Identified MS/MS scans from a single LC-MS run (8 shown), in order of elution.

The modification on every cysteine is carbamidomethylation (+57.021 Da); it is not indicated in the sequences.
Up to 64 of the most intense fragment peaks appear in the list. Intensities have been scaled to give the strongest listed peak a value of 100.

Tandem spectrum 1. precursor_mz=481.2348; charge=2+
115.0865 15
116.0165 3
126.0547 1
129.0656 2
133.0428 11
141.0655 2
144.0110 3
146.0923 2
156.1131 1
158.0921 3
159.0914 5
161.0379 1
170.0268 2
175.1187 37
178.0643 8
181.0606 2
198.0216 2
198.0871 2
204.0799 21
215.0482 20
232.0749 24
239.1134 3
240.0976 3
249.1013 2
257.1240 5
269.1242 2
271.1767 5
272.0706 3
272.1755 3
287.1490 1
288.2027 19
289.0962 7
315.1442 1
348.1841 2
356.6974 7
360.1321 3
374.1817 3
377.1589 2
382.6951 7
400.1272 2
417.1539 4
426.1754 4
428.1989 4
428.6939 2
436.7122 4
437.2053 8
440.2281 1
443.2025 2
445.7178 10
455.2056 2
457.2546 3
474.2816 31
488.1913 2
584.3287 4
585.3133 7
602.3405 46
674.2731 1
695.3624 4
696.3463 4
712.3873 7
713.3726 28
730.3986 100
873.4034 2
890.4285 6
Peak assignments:
175.1187: y1
288.2027: y2
474.2816: y3
602.3405: y4
730.3986: y5
890.4285: y6
445.7178: y6^2
232.0749: b2
360.1321: b3
488.1913: b4
674.2731: b5
158.0921: y1-NH3
271.1767: y2-NH3
457.2546: y3-NH3
584.3287: y4-H2O
585.3133: y4-NH3
713.3726: y5-NH3
873.4034: y6-NH3
437.2053: y6-NH3^2
204.0799: a2
257.1240: QQ internal
287.1490: QW-CO internal
289.0962: CQ internal
315.1442: QW internal
417.1539: CQQ internal
443.2025: QQW internal
133.0428: imm(C(cam))
159.0914: imm(W)
Putative peptide: ACQQWIR
Probability: 99%
Precursor error: -5.1 ppm | Precursor neutral mass: 960.455 Da

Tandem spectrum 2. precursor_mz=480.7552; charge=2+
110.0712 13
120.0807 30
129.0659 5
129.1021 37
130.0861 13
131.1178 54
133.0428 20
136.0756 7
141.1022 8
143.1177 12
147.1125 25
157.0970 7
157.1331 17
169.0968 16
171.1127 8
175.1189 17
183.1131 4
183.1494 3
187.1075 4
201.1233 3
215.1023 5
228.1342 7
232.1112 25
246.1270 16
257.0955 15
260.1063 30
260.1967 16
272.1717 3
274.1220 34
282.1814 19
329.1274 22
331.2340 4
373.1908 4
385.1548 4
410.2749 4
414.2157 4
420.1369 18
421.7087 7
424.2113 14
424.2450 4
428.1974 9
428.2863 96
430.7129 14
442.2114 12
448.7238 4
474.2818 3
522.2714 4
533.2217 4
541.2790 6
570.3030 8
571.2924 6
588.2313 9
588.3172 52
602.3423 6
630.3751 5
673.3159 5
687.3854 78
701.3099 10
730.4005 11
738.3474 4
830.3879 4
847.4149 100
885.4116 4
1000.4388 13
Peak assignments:
147.1125: y1
260.1967: y2
331.2340: y3
428.2863: y4
588.3172: y5
687.3854: y6
847.4149: y7
424.2113: y7^2
274.1220: b2
373.1908: b3
533.2217: b4
701.3099: b6
129.1021: y1-H2O
130.0861: y1-NH3
410.2749: y4-H2O
571.2924: y5-NH3
830.3879: y7-NH3
246.1270: a2
673.3159: a6
141.1022: PA-CO internal
169.0968: PA internal
232.1112: CV-CO internal
260.1063: CV internal
282.1814: PAL internal
329.1274: CPA internal
420.1369: CVC internal
428.1974: VCPA internal
442.2114: CPAL internal
133.0428: imm(C(cam))
Putative peptide: ICVCPALK
Probability: 99%
Precursor error: +2.7 ppm | Precursor neutral mass: 959.496 Da

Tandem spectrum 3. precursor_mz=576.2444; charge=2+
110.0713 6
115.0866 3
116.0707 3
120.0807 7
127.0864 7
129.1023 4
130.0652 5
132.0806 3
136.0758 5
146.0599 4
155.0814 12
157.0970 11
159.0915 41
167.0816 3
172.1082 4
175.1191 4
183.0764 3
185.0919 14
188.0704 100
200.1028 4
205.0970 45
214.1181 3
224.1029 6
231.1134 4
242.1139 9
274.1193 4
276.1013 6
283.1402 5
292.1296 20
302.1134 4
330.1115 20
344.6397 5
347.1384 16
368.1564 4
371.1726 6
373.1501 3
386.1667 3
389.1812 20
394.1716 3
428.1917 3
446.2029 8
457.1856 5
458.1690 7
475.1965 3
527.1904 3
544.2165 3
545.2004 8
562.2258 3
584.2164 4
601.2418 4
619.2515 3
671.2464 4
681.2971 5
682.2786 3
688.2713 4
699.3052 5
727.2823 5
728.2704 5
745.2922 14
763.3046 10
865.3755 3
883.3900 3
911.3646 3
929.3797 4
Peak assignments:
205.0970: y1
292.1296: y2
389.1812: y3
446.2029: y4
200.1028: b2
347.1384: b3
475.1965: b4
562.2258: b5
619.2515: b6
763.3046: b8
274.1193: y2-H2O
371.1726: y3-H2O
428.1917: y4-H2O
183.0764: b2-NH3
283.1402: b3-CH4SO
330.1115: b3-NH3
457.1856: b4-H2O
458.1690: b4-NH3
544.2165: b5-H2O
545.2004: b5-NH3
601.2418: b6-H2O
688.2713: b7-H2O
699.3052: b8-CH4SO
745.2922: b8-H2O
883.3900: b10-CH4SO
929.3797: b10-H2O
172.1082: a2
127.0864: GP-CO internal
155.0814: GP internal
157.0970: PS-CO internal
167.0816: PS-H2O internal
185.0919: PS internal
224.1029: SGP-H2O internal
242.1139: SGP internal
276.1013: M(+15.99)Q internal
159.0915: imm(W)
Putative peptide: QAM(+15.99)QSGSGPSW
Probability: 99%
Precursor error: +2.5 ppm | Precursor neutral mass: 1150.474 Da

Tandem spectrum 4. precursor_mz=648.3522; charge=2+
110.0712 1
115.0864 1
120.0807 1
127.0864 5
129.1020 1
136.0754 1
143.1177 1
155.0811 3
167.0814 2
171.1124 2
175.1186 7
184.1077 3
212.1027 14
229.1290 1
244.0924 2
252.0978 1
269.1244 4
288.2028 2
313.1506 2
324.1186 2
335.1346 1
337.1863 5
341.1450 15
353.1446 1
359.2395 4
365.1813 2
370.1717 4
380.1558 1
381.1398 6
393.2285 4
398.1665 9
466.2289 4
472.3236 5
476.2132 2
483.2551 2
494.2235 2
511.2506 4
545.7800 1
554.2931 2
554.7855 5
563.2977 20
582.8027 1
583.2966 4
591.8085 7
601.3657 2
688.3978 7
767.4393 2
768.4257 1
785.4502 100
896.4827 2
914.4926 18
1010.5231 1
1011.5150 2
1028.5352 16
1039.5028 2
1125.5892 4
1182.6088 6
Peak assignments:
175.1186: y1
288.2028: y2
359.2395: y3
472.3236: y4
601.3657: y5
688.3978: y6
785.4502: y7
393.2285: y7^2
914.4926: y8
1028.5352: y9
1125.5892: y10
563.2977: y10^2
1182.6088: y11
591.8085: y11^2
171.1124: b2
511.2506: b5
767.4393: y7-H2O
768.4257: y7-NH3
896.4827: y8-H2O
1010.5231: y9-H2O
1011.5150: y9-NH3
554.2931: y10-H2O^2
554.7855: y10-NH3^2
582.8027: y11-H2O^2
583.2966: y11-NH3^2
365.1813: b4-NH3
494.2235: b5-NH3
143.1177: a2
483.2551: a5
127.0864: GP-CO internal
155.0811: GP internal
184.1077: PN-CO internal
212.1027: PN internal
244.0924: NE internal
269.1244: GPN internal
341.1450: PNE internal
398.1665: GPNE internal
Putative peptide: IGPNEPSELAIR
Probability: 99%
Precursor error: +1.3 ppm | Precursor neutral mass: 1294.690 Da

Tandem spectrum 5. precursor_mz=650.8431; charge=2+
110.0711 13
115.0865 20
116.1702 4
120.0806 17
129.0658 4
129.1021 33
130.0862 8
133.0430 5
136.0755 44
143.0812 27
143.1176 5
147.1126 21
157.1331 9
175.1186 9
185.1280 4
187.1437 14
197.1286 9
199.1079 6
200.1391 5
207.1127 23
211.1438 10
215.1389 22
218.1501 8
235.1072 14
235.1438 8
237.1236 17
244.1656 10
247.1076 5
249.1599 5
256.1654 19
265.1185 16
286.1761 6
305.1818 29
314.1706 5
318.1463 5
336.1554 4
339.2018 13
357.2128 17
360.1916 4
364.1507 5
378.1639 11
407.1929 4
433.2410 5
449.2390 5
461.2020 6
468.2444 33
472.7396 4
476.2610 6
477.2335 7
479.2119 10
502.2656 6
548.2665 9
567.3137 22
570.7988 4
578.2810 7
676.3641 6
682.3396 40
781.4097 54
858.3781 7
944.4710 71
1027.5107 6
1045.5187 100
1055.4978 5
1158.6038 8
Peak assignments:
147.1126: y1
218.1501: y2
305.1818: y3
468.2444: y4
567.3137: y5
682.3396: y6
781.4097: y7
944.4710: y8
472.7396: y8^2
1045.5187: y9
1158.6038: y10
143.0812: b2
256.1654: b3
357.2128: b4
129.1021: y1-H2O
130.0862: y1-NH3
200.1391: y2-H2O
1027.5107: y9-H2O
570.7988: y10-H2O^2
339.2018: b4-H2O
502.2656: b5-H2O
115.0865: a2
157.1331: AI-CO internal
185.1280: AI internal
187.1437: IT-CO internal
197.1286: IT-H2O internal
215.1389: IT internal
237.1236: TY-CO internal
247.1076: TY-H2O internal
265.1185: TY internal
286.1761: AIT internal
314.1706: VDV internal
378.1639: YVD internal
449.2390: AITY internal
477.2335: YVDV internal
479.2119: TYVD internal
136.0755: imm(Y)
Putative peptide: AAITYVDVYSAK
Probability: 99%
Precursor error: +0.4 ppm | Precursor neutral mass: 1299.672 Da

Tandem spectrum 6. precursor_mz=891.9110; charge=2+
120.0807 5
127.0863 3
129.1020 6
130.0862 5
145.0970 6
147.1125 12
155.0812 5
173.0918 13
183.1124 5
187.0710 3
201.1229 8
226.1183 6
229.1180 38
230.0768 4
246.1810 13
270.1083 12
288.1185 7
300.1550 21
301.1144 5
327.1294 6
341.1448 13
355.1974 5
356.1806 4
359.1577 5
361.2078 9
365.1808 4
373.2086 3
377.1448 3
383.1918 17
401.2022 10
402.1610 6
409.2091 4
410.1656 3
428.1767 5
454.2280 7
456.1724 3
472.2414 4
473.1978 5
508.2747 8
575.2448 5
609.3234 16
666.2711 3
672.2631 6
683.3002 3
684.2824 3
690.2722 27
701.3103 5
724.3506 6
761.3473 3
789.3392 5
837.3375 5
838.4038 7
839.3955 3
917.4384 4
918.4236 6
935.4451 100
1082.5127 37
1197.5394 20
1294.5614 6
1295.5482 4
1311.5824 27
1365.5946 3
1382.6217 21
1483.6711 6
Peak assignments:
147.1125: y1
246.1810: y2
361.2078: y3
508.2747: y4
609.3234: y5
724.3506: y6
935.4451: y8
1082.5127: y9
1197.5394: y10
1311.5824: y11
1382.6217: y12
1483.6711: y13
229.1180: b2
300.1550: b3
401.2022: b4
472.2414: b5
701.3103: b7
129.1020: y1-H2O
130.0862: y1-NH3
917.4384: y8-H2O
918.4236: y8-NH3
1294.5614: y11-NH3
1365.5946: y12-NH3
383.1918: b4-H2O
454.2280: b5-H2O
683.3002: b7-H2O
684.2824: b7-NH3
201.1229: a2
373.2086: a4
145.0970: AT-CO internal
155.0812: AT-H2O internal
173.0918: AT internal
187.0710: DA internal
230.0768: ND internal
270.1083: DAT-H2O internal
288.1185: DAT internal
301.1144: AND internal
327.1294: PND internal
359.1577: DATA internal
377.1448: NDF internal
402.1610: TAND internal
428.1767: PNDT internal
575.2448: PNDTF internal
690.2722: PNDTFD internal
120.0807: imm(F)
Putative peptide: LDATANDFPNDTFDVK
Probability: 99%
Precursor error: -1.9 ppm | Protein: Protein disulfide-isomerase (HID58_030640, A0ABQ8CGH4) | Protein positions: 432-447 | Precursor neutral mass: 1781.807 Da

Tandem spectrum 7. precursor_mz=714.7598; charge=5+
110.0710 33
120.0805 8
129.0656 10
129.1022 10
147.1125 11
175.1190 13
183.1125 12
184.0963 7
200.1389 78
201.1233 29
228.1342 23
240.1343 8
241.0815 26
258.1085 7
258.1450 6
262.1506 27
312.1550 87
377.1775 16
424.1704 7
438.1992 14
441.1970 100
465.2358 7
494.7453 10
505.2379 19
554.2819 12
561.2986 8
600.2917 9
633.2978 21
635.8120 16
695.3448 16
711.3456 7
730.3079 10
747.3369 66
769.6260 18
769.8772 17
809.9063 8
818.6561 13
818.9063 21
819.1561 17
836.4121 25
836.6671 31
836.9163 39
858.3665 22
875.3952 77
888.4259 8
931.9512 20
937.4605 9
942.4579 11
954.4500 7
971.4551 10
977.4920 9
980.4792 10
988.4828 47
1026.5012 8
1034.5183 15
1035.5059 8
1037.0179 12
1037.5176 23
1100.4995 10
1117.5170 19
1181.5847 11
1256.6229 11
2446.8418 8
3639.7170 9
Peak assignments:
147.1125: y1
977.4920: y8
1034.5183: y9
1181.5847: y10
695.3448: y12^2
888.4259: y16^2
931.9512: y17^2
988.4828: y18^2
1037.0179: y19^2
228.1342: b2
129.1022: y1-H2O
258.1450: y2-NH3
836.4121: y15-NH3^2
200.1389: a2
438.1992: PPQD internal
110.0710: imm(H)
120.0805: imm(F)
836.9163: y15-NH3^2+i
1037.5176: y19^2+i
Putative peptide: NLAPVHEGGGKPPQDPLSSAIDAHFGSLEELMQK
Probability: 90%
Precursor error: +0.2 ppm | Precursor neutral mass: 3568.763 Da

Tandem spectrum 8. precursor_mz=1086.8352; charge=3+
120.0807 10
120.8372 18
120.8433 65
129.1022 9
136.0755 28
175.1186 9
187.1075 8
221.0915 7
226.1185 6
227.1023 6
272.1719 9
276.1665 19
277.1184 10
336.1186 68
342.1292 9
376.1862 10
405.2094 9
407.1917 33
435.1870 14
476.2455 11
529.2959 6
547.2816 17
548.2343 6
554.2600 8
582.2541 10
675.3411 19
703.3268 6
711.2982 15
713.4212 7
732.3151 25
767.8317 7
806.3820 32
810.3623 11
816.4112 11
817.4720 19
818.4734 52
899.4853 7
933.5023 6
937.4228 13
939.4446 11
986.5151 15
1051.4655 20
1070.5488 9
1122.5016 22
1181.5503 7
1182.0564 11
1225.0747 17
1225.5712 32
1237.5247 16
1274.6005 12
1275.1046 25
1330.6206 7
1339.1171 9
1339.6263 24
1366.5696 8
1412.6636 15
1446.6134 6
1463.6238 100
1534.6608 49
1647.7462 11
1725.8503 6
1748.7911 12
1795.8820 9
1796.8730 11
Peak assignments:
175.1186: y1
276.1665: y2
405.2094: y3
476.2455: y4
547.2816: y5
675.3411: y6
806.3820: y7
937.4228: y8
1051.4655: y9
1122.5016: y10
1237.5247: y11
1366.5696: y12
1463.6238: y13
732.3151: y13^2
1534.6608: y14
767.8317: y14^2
1647.7462: y15
1748.7911: y16
1181.5503: y22^2
1225.0747: y23^2
1274.6005: y24^2
1339.1171: y25^2
1412.6636: y26^2
221.0915: b2
336.1186: b3
435.1870: b4
582.2541: b5
711.2982: b6
810.3623: b7
1795.8820: b17
1330.6206: y25-NH3^2
407.1917: a4
554.2600: a5
187.1075: VS internal
227.1023: PE internal
277.1184: FE internal
342.1292: PED internal
376.1862: VFE internal
120.0807: imm(F)
136.0755: imm(Y)
1182.0564: y22^2+i
1225.5712: y23^2+i
1275.1046: y24^2+i
1339.6263: y25^2+i
1796.8730: b17+i
Putative peptide: YGDVFEVSGELADKTIAPEDANMMQAAETR
Probability: 99%
Precursor error: -0.6 ppm | Precursor neutral mass: 3257.484 Da

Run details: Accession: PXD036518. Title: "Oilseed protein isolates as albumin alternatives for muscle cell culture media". Experimental condition: organism: Brassica napus; material: rapeseed protein isolate; extract: alkaline extraction, acid precipitation, soluble at pH 7.2, ultrafiltration 3 kDa. Protein cleavage by trypsin. MS instrument: Orbitrap Exploris 480 | fragmentation: HCD.